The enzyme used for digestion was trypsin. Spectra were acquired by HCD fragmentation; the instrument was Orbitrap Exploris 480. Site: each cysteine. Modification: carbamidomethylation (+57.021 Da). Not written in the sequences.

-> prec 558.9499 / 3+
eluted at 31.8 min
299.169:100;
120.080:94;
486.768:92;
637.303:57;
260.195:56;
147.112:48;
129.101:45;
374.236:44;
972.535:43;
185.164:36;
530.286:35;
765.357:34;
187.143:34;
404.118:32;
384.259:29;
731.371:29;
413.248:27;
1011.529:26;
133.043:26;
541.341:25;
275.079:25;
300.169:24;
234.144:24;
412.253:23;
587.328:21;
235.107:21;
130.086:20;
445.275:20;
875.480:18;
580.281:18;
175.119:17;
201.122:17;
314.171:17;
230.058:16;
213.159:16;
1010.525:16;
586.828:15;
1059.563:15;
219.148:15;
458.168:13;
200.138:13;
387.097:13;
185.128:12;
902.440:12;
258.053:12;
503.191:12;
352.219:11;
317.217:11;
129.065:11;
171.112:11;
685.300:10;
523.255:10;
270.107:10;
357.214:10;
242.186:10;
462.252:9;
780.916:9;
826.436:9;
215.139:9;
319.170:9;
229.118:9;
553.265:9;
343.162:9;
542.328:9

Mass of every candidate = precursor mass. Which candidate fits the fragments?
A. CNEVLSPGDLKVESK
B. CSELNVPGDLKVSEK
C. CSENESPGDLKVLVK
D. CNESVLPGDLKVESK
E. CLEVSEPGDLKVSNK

Result: A, CNEVLSPGDLKVESK. Matching b and y ions: 13 for A, 6 for B, 1 for C, 9 for D and 1 for E.

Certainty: 99%
Peak labels: 129.101: y1-H2O | 130.086: y1-NH3 | 133.043: a1 | 147.112: y1 | 234.144: y2 | 258.053: b2-NH3 | 270.107: internal-PGD | 275.079: b2 | 343.162: internal-NEV | 352.219: y6++ | 357.214: internal-DLK | 387.097: b3-NH3 | 404.118: b3 | 462.252: y4 | 486.768: y9++ | 503.191: b4 | 530.286: y10++ | 553.265: p-NH3+++ | 586.828: y11++ | 587.328: y11++ iso1 | 685.300: b6-H2O | 875.480: y8 | 972.535: y9 | 1059.563: y10